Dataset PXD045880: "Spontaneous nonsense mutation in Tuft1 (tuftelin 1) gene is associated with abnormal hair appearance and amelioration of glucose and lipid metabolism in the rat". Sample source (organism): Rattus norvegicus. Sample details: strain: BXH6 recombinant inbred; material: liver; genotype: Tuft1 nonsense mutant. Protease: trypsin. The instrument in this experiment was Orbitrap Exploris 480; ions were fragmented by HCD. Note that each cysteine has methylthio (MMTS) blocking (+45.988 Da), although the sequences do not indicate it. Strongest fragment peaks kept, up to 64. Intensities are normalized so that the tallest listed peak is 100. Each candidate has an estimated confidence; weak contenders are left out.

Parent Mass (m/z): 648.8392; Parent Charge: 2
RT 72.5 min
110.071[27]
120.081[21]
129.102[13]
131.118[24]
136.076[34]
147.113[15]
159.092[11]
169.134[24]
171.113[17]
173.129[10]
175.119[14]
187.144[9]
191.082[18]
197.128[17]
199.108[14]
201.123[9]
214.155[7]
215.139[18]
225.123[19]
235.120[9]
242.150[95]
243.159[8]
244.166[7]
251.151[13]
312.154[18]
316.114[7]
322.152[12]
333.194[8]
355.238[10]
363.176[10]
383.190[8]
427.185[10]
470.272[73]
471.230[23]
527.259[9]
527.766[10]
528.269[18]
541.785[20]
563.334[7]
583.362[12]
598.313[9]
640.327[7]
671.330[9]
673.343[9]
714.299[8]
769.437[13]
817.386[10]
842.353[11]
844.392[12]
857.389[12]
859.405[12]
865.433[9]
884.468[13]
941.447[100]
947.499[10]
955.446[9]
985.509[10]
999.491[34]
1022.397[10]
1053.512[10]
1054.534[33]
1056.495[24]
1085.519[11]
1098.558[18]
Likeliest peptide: TPVDDWIPPTR, 0.90
Mods: none
Calculated mass: 1295.6510 Da
Precursor error: +9.9 ppm
Backbone bonds with an ion: 8 of 10
Protein: E3 ubiquitin/ISG15 ligase TRIM25 (Trim25, Q6P7B3)
Position in protein: 84-94
Taxon: Rattus norvegicus
Order not fixed by the main ion series: P8-T10
Ion assignments: [(159.092, "imm(W)"), (171.113, "a2"), (175.119, "y1"), (199.108, "b2"), (312.154, "internal-PVD"), (427.185, "internal-PVDD"), (470.272, "y4"), (583.362, "y5"), (598.313, "y10²⁺"), (640.327, "prec-NH3²⁺"), (714.299, "b6"), (769.437, "y6"), (884.468, "y7"), (999.491, "y8"), (1098.558, "y9")]